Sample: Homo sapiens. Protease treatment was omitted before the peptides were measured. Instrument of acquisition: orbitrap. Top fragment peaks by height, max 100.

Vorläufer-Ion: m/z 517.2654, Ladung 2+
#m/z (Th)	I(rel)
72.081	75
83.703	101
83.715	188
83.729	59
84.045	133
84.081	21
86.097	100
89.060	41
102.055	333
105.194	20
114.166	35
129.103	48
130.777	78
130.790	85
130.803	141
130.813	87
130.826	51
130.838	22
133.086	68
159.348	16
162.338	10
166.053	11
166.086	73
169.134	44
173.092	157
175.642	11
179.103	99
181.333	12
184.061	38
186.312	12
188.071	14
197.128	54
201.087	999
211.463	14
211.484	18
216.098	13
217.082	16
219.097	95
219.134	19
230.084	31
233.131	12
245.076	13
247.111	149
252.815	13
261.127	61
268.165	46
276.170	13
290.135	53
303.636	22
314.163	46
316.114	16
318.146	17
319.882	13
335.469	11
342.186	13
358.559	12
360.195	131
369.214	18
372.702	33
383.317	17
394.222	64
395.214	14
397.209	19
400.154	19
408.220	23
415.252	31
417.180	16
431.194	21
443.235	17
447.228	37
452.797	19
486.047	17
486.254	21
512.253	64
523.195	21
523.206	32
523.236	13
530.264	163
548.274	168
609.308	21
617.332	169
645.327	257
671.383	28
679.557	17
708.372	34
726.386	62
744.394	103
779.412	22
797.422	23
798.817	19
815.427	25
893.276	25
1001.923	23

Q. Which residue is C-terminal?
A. Residue: alanine (A).

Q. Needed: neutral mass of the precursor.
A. In daltons, 1032.516, from (m/z − 1.00728) × 2.

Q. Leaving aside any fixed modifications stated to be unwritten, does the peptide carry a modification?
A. Yes, it bears oxidation on M2.

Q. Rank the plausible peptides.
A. VM(ox)LSTPVAEA
Confidence in the match: near certain

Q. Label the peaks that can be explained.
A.
  201.087 y2-H2O
  102.055 imm. E
  645.327 b6
  617.332 a6
  548.274 b5
  530.264 b5-H2O
  247.111 b2
  84.045 imm. E-H2O
  360.195 b3
  744.394 b7
  86.097 imm. L/I
  219.097 y2
  72.081 imm. V
  726.386 b7-H2O
  261.127 M(ox)L internal
  197.128 PV internal
  290.135 y3
  268.165 PVA internal
  169.134 PV-CO internal
  447.228 b4
  815.427 b8
  797.422 b8-H2O
  486.254 y5
  397.209 PVAE internal
  369.214 TPVA internal
  342.186 b3-H2O
  233.131 M(ox)L-CO internal

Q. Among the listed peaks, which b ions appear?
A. b2, b3, b4, b5, b6, b7 and b8.

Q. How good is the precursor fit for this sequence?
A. Calculated m/z 517.2654 implies an error of +0.1 ppm.

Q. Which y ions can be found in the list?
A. y2, y3 and y5.

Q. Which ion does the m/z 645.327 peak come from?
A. The annotation at m/z 645.327 is b6, which stands for the first 6 residues (VMLSTP), charge 1+.